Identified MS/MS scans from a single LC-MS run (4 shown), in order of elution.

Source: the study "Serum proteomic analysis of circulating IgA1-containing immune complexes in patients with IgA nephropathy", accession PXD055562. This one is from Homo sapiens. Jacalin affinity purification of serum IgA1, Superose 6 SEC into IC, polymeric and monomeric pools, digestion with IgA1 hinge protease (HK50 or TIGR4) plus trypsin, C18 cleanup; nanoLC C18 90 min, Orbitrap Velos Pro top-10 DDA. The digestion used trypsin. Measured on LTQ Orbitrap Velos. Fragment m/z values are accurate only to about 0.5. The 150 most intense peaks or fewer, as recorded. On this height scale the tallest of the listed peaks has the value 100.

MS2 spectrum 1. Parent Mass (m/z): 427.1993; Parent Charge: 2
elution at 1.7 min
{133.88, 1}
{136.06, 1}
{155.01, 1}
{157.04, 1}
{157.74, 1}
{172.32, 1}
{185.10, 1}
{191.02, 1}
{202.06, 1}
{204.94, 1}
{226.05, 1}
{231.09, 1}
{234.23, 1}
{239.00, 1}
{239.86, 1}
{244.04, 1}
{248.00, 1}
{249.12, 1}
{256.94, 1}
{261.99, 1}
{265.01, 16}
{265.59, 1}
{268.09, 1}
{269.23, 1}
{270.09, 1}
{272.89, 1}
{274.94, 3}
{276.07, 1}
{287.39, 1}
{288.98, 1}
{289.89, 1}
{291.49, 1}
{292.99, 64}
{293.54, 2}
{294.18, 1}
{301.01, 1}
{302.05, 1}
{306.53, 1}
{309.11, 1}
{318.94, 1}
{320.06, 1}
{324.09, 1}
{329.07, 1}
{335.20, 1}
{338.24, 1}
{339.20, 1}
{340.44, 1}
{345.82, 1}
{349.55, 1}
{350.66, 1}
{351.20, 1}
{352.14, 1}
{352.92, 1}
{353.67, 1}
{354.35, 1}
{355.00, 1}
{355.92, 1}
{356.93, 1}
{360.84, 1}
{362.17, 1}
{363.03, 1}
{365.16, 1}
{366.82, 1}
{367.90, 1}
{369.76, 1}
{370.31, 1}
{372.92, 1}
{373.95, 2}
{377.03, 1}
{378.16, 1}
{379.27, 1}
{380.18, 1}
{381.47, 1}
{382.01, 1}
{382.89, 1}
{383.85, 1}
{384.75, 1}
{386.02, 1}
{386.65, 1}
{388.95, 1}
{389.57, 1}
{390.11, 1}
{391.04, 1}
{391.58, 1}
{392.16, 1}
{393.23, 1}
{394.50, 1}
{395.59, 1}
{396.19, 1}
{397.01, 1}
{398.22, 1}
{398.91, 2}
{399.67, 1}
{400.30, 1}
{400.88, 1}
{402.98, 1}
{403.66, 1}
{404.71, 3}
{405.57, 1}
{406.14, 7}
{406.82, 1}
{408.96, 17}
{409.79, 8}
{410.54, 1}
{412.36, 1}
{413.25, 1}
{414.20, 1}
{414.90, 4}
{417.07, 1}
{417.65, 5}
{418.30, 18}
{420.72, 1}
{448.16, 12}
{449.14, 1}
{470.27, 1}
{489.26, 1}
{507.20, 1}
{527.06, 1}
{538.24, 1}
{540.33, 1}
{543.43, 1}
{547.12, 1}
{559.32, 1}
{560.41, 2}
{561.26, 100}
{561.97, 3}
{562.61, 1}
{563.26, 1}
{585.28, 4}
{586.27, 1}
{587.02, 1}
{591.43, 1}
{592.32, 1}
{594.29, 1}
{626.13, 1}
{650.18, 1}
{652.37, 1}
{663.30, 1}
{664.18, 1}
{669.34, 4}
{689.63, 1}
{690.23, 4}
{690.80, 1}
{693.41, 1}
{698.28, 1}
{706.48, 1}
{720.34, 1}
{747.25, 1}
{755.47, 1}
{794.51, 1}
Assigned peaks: 448.16 y_4, 561.26 y_5, 690.23 y_6, 292.99 b_2, 406.14 b_3, 274.94 b_2-H2O, 265.01 a_2, 418.30 precursor-H2O++, 449.14 y_4 isotope
Ranking:
1) YEIKEGD, probability 99%
Intensity explained: 62% | Stretches of unproven order: K4-D7

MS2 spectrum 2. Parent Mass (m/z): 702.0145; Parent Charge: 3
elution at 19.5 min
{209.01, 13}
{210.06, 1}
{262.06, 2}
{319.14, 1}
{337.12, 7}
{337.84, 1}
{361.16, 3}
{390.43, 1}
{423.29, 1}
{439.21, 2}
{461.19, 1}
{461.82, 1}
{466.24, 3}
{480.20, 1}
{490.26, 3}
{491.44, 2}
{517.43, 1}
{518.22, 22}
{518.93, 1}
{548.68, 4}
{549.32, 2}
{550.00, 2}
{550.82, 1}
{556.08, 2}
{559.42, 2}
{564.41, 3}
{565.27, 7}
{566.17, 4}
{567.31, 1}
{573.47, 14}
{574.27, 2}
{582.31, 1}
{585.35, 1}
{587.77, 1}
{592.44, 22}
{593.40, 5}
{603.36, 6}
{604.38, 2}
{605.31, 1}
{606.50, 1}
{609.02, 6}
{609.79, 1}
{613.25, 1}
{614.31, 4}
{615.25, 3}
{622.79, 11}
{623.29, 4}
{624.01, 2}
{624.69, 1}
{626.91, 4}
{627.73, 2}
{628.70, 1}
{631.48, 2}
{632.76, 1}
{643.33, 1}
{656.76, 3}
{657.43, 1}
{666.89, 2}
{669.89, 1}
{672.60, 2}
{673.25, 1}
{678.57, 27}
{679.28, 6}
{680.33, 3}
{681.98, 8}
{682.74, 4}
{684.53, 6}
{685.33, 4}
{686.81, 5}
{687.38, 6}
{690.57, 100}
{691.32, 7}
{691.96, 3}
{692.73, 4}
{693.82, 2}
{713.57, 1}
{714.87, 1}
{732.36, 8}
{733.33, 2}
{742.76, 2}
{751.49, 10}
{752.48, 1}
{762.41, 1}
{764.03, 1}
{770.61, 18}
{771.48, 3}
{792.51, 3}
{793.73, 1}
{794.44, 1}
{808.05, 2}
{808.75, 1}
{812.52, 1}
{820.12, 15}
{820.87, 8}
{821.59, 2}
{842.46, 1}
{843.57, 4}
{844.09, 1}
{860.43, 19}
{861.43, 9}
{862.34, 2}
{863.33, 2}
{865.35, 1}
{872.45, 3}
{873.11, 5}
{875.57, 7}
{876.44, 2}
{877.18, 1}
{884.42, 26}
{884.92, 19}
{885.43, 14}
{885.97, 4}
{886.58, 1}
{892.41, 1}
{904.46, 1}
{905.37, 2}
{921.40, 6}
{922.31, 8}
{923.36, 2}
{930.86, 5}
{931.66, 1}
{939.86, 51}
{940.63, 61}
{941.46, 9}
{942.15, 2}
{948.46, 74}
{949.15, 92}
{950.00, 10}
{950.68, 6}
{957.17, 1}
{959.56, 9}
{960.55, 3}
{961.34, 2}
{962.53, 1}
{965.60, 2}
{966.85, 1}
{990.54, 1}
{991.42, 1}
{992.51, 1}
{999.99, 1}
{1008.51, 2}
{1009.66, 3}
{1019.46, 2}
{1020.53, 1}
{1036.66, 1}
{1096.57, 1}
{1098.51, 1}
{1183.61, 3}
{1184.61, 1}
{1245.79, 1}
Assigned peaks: 361.16 y_3, 490.26 y_4, 603.36 y_5, 732.36 y_6, 860.43 y_7, 959.56 y_8, 1183.61 y_10, 592.44 y_10++, 770.61 y_13++, 820.12 y_14++, 884.42 y_15++, 948.46 y_16++, 209.01 b_2, 337.12 b_3, 466.24 b_4, 565.27 b_5, 679.28 b_6, 792.51 b_7, 921.40 b_8, 573.47 b_10++, 622.79 b_11++, 686.81 b_12++, 751.49 b_13++, 872.45 b_15++, 965.60 b_17++, 678.57 y_17+++ or b_12-NH3++, 939.86 y_16-H2O++ or y_16-NH3++, 604.38 y_5 isotope, 680.33 b_6 isotope, 733.33 y_6 isotope, 861.43 y_7 isotope, 960.55 y_8 isotope, 1184.61 y_10 isotope
Ranking:
1) AHQEVNLESHVQEIEVSR, probability 90%
Intensity explained: 41% | Stretches of unproven order: A1-H2, S9-H10, V16-S17

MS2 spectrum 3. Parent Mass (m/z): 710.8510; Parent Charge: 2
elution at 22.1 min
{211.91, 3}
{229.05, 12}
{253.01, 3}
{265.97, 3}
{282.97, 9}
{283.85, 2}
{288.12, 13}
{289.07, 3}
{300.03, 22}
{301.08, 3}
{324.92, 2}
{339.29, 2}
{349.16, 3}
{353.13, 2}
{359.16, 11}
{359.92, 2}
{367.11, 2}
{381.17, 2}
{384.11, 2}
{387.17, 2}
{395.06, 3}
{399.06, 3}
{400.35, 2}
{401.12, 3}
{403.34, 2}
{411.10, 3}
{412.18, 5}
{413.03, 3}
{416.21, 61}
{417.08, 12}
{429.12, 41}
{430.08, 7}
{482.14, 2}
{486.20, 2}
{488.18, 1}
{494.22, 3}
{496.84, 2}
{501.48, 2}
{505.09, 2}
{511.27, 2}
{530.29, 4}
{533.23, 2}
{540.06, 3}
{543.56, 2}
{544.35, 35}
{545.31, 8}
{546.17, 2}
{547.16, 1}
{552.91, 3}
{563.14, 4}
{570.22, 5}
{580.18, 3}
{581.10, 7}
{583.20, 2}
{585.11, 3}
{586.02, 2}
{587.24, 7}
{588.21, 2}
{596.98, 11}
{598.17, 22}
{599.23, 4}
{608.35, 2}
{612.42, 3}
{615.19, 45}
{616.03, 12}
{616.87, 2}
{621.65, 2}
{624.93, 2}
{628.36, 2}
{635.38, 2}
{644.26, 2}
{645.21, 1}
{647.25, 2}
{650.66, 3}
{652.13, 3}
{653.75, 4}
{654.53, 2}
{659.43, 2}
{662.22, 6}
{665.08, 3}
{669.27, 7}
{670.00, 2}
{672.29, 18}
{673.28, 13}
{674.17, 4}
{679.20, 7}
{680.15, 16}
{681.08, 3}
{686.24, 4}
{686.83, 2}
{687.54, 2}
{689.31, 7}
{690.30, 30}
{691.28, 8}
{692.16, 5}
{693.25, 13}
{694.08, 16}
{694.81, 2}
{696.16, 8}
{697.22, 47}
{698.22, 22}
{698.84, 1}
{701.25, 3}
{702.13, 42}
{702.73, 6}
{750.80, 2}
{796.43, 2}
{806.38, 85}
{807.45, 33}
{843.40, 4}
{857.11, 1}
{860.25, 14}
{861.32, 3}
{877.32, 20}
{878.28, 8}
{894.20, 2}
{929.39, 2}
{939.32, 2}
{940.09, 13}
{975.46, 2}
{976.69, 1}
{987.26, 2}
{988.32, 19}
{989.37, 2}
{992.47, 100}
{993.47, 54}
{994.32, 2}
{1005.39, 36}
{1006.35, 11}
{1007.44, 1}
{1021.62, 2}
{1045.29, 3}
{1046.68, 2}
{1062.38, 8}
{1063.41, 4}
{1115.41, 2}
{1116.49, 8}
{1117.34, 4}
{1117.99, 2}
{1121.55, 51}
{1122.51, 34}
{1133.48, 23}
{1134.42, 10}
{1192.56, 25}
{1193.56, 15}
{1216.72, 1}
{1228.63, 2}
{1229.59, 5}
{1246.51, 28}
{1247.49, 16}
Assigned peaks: 288.12 y_2, 359.16 y_3, 416.21 y_4, 544.35 y_5, 806.38 y_7, 992.47 y_8, 1121.55 y_9, 1192.56 y_10, 596.98 y_10++, 229.05 b_2, 300.03 b_3, 429.12 b_4, 615.19 b_5, 877.32 b_7, 1005.39 b_8, 1062.38 b_9, 1133.48 b_10, 1246.51 b_11, 689.31 y_6-H2O, 690.30 y_6-NH3, 975.46 y_8-NH3, 282.97 b_3-NH3, 411.10 b_4-H2O, 412.18 b_4-NH3, 598.17 b_5-NH3, 697.22 b_6-NH3, 860.25 b_7-NH3, 988.32 b_8-NH3, 1045.29 b_9-NH3, 1115.41 b_10-H2O, 1116.49 b_10-NH3, 1229.59 b_11-NH3, 401.12 a_4, 587.24 a_5, 686.24 a_6, 702.13 precursor-H2O++, 417.08 y_4 isotope, 430.08 b_4 isotope, 545.31 y_5 isotope, 599.23 b_5-NH3 isotope, 616.03 b_5 isotope, 691.28 y_6-NH3 isotope, 698.22 b_6-NH3 isotope, 807.45 y_7 isotope, 861.32 b_7-NH3 isotope, 878.28 b_7 isotope, 989.37 b_8-NH3 isotope, 993.47 y_8 isotope, 1006.35 b_8 isotope, 1063.41 b_9 isotope, 1117.34 b_10-NH3 isotope, 1122.51 y_9 isotope, 1134.42 b_10 isotope, 1193.56 y_10 isotope, 1247.49 b_11 isotope
Ranking:
1) NNAEWVYQGAIR, probability 99%
Intensity explained: 78% | Stretches of unproven order: V6-Y7

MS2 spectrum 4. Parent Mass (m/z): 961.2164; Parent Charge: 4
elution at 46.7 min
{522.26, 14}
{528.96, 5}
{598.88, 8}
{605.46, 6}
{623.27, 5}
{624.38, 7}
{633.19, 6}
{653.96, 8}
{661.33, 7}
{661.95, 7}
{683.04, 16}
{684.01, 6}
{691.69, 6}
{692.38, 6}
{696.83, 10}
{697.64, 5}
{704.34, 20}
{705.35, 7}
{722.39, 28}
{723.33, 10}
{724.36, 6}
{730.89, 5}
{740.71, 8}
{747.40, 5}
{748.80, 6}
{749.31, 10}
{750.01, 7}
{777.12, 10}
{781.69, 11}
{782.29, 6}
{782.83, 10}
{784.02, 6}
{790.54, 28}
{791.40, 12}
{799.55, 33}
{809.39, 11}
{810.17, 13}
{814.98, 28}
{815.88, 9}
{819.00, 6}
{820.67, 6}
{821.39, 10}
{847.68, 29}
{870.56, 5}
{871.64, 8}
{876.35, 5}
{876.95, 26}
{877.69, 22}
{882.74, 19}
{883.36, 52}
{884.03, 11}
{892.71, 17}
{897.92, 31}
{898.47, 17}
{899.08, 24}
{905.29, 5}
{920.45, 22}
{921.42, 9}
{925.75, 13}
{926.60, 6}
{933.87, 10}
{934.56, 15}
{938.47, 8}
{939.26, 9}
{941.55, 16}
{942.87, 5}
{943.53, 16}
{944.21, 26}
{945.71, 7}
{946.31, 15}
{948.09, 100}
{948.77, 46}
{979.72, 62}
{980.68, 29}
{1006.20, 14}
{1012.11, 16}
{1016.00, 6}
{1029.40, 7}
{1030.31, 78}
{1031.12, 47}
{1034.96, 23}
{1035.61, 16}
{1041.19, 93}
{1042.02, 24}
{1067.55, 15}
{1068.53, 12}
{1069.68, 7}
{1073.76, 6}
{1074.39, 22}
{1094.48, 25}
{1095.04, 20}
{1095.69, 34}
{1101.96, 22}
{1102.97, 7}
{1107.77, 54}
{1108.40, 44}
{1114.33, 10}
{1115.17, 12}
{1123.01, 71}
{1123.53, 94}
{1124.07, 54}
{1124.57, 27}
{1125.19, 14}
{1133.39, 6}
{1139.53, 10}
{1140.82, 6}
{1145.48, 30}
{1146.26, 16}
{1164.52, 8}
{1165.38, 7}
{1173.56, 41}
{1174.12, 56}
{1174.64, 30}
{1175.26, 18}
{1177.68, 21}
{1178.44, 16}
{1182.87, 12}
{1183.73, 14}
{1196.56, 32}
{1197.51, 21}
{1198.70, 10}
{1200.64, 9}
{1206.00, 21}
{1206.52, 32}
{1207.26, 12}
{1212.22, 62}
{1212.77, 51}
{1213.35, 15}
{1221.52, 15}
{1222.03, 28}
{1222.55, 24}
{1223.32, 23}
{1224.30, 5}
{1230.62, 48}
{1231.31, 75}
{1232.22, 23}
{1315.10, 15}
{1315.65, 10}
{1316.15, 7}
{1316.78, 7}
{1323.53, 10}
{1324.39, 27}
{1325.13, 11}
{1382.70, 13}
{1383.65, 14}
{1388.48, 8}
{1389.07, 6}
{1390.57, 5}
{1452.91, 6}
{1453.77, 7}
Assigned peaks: 871.64 y_7, 897.92 y_16++, 979.72 y_17++, 1030.31 y_18++, 1094.48 y_19++, 1123.53 y_20++, 1173.56 y_21++, 1230.62 y_22++, 1452.91 y_25++, 1041.19 y_27+++, 1107.77 y_29+++, 1145.48 y_30+++, 1212.22 y_32+++, 522.26 b_5, 623.27 b_6, 722.39 b_7, 809.39 b_8, 938.47 b_9, 1067.55 b_10, 1196.56 b_11, 1382.70 b_12, 799.55 b_14++, 723.33 b_7 isotope, 1068.53 b_10 isotope, 1197.51 b_11 isotope
Ranking:
1) AHSILTVSEEEWNTGETYTCVVAHEALPNRVTER, probability 99%
Intensity explained: 28% | Stretches of unproven order: A1-H2, S3-I4, T19-L27, P28-R34